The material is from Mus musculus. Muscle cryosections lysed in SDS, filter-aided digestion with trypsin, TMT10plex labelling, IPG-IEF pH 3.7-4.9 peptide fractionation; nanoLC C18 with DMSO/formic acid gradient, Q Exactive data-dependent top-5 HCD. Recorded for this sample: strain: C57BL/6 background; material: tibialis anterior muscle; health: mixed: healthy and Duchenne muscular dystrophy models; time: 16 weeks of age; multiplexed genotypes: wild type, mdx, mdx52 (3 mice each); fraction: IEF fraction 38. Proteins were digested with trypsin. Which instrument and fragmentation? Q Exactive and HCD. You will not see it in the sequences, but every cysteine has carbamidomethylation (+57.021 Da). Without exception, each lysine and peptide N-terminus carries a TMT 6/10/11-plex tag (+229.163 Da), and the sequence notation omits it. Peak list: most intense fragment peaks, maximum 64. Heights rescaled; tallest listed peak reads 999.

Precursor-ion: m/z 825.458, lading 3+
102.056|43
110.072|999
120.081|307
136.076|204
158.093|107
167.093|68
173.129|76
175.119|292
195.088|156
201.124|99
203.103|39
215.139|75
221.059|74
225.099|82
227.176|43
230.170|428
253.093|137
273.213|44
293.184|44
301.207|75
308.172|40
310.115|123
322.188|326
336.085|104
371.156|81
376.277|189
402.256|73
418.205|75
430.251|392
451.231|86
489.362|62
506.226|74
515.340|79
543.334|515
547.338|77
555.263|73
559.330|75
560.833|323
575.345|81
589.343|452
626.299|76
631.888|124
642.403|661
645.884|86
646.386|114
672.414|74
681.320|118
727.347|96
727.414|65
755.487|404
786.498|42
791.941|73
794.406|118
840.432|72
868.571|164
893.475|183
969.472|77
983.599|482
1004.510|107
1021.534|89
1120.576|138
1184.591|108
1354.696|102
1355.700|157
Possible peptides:
1) AEIVLLDHGLYQVLTEEFR (confidence 99%)
Modified residues: only the fixed ones | Elemental formula: C111[13C]4H181N26[15N]O33 | Monoisotopic mass: 2473.3420 Da | Share of listed intensity explained: 81% | From protein: AarF domain-containing protein kinase 1 (Adck1, Q9D0L4) | Order taken from the database: T15-E16
Assignments:
102.056|43 <E immonium>
110.072|999 <H immonium>
120.081|307 <F immonium>
136.076|204 <Y immonium>
158.093|107 <y1-NH3>
167.093|68 <internal HG-CO>
173.129|76 <none>
175.119|292 <y1>
195.088|156 <internal HG>
201.124|99 <none>
203.103|39 <none>
215.139|75 <internal LT>
221.059|74 <none>
225.099|82 <internal DH-CO>
227.176|43 <internal LL>
230.170|428 <whole tag>
253.093|137 <internal DH>
273.213|44 <a1>
293.184|44 <none>
301.207|75 <b1>
308.172|40 <internal HGL>
310.115|123 <internal DHG>
322.188|326 <y2>
336.085|104 <none>
371.156|81 <none>
376.277|189 <none>
402.256|73 <a2>
418.205|75 <none>
430.251|392 <b2>
451.231|86 <y3>
489.362|62 <none>
506.226|74 <none>
515.340|79 <a3>
543.334|515 <b3>
547.338|77 <none>
555.263|73 <none>
559.330|75 <none>
560.833|323 <b8++>
575.345|81 <none>
589.343|452 <b9++>
626.299|76 <none>
631.888|124 <none>
642.403|661 <b4>
645.884|86 <b10++>
646.386|114 <b10++ iso1>
672.414|74 <none>
681.320|118 <y5>
727.347|96 <none>
727.414|65 <b11++>
755.487|404 <b5>
786.498|42 <none>
791.941|73 <none>
794.406|118 <y6>
840.432|72 <none>
868.571|164 <b6>
893.475|183 <y7>
969.472|77 <none>
983.599|482 <b7>
1004.510|107 <y8-NH3>
1021.534|89 <y8>
1120.576|138 <none>
1184.591|108 <y9>
1354.696|102 <y11>
1355.700|157 <y11 iso1>